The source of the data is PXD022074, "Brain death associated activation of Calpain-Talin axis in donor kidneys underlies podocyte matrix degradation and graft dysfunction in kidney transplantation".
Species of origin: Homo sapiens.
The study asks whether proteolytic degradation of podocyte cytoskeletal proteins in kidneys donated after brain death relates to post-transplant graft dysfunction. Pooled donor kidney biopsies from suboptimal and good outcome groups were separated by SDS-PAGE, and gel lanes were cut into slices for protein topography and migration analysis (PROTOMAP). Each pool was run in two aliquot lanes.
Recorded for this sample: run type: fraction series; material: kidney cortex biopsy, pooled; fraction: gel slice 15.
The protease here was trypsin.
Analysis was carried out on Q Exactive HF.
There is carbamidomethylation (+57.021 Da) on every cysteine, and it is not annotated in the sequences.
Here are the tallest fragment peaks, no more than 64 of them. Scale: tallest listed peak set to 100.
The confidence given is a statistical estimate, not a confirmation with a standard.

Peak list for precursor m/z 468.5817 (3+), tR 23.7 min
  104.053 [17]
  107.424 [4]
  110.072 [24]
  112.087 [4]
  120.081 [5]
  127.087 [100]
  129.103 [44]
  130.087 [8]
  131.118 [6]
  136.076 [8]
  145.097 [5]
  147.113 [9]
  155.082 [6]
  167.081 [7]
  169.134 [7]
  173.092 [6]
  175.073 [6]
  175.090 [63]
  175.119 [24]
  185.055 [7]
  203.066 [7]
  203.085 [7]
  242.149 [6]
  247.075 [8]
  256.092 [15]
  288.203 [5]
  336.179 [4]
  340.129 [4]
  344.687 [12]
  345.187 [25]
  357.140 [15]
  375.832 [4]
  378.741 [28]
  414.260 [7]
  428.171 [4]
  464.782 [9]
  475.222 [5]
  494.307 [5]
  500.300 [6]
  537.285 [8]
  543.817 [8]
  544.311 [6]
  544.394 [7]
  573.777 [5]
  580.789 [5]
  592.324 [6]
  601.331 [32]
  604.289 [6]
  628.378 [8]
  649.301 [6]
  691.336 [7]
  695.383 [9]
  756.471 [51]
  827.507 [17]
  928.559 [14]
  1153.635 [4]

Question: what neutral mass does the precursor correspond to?
By the relation M = (m/z − 1.00728) × 3, M is 1402.723 Da.

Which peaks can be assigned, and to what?
immonium M (104.05); immonium R-NH3 (112.09); y(1)-H2O (129.10); y(1)-NH3 (130.09); y(1) (147.11); a(2) (175.09); b(2) (203.09); y(6)++ (378.74); y(7)++ (414.26); y(8)++ (464.78); y(9)++ (500.30); y(10)++ (543.82); y(4) (544.39); y(11)-H2O++ (592.32); y(11)++ (601.33); y(6) (756.47); y(7) (827.51); y(8) (928.56)

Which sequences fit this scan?
AMDSATAPDKIRK (very high)

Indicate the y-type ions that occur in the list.
y1, y4, y6, y7, y8, y9, y10 and y11.

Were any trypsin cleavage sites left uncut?
Missed cleavage count: 2; located after K10 and R12.

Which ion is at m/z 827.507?
m/z 827.507 is due to y(7), that is, the last 7 residues (APDKIRK), charge 1+.